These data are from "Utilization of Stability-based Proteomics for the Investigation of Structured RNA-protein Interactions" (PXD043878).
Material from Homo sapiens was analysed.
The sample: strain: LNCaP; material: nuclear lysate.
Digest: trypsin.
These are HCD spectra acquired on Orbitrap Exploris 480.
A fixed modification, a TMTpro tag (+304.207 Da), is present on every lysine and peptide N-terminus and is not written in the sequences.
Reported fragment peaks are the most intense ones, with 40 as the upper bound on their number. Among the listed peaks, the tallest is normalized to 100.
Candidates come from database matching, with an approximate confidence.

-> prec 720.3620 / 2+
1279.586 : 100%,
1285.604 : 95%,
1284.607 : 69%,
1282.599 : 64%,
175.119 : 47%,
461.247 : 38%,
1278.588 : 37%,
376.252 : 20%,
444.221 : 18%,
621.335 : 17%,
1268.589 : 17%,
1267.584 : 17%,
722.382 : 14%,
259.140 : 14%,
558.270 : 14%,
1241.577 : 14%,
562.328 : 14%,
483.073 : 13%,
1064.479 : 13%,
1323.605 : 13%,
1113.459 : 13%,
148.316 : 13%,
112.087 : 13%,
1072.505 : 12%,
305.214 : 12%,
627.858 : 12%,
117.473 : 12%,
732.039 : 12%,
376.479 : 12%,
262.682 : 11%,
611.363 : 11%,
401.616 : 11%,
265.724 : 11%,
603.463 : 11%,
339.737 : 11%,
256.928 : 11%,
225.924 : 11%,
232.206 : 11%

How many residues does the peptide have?
Residue count: 10.

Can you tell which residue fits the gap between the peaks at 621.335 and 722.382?
The gap equals 101.047 and corresponds to threonine (T), which has a residue mass of 101.048.

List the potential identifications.
AMNTQENATR, probability 99%

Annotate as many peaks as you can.
- 112.087: immonium R-NH3
- 175.119: y1
- 259.140: y2-NH3
- 305.214: tag ion
- 376.252: b1
- 444.221: y4-NH3
- 461.247: y4
- 621.335: b3
- 722.382: b4
- 1064.479: y9

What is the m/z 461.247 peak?
The peak at m/z 461.247 belongs to y4, i.e. the last 4 residues (NATR), charge 1+.

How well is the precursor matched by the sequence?
-4.5 ppm, based on a calculated m/z of 720.3652.